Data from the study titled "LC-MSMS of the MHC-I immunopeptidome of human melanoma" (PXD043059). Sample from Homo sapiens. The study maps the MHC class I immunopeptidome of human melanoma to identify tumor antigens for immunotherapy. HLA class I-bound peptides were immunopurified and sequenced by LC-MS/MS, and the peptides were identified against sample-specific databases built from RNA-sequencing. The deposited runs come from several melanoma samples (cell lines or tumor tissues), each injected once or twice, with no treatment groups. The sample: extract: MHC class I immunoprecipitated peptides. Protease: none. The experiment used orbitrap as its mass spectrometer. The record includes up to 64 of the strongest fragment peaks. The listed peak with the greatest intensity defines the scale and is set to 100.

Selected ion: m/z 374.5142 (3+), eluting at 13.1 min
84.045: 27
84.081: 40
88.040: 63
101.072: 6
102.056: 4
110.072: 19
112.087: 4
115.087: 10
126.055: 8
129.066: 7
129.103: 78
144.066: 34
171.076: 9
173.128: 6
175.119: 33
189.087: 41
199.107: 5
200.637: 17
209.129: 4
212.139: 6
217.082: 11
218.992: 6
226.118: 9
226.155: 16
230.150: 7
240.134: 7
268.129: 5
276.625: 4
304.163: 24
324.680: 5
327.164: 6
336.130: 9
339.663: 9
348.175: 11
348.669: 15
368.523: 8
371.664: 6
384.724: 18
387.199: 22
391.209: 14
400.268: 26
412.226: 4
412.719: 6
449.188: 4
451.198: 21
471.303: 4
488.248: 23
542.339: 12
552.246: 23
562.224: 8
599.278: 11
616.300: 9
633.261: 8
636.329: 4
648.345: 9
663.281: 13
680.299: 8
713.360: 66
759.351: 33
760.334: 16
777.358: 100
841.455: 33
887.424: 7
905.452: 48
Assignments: y1 +R at 175.119, y2 +E at 304.163, y3 +M(+15.99) at 451.198, y4 +T at 552.246, y4 2+ at 276.625, y5 +Q at 680.299, y6 +P at 777.358, y7 +K at 905.452, b2 +DT at 217.082, y3-CH4SO at 387.199, y4-CH4SO at 488.248, y5-NH3 at 663.281, y6-CH4SO at 713.360, y6-H2O at 759.351, y6-NH3 at 760.334, y7-CH4SO at 841.455, b3-H2O at 327.164, a1 at 88.040, a2 at 189.087, TK-H2O internal at 212.139, PQ internal at 226.118, KP internal at 226.155, TK internal at 230.150, E-H2O immonium at 84.045, K-NH3 immonium at 84.081, Q immonium at 101.072, E immonium at 102.056, R-NH3 immonium at 112.087
Suggested sequence: DTKPQTM(+15.99)ER
Reliability: secure, 99%
Chemical formula: C44H76N14O18S
Calculated mass: 1120.5183 Da
Matched intensity: 63%
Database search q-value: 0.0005
Protein: ATP-binding cassette sub-family B member 6 (ABCB6, Q9NP58)
Precursor neutral mass: 1120.521 Da
Order not shown by the fragments: D1-T2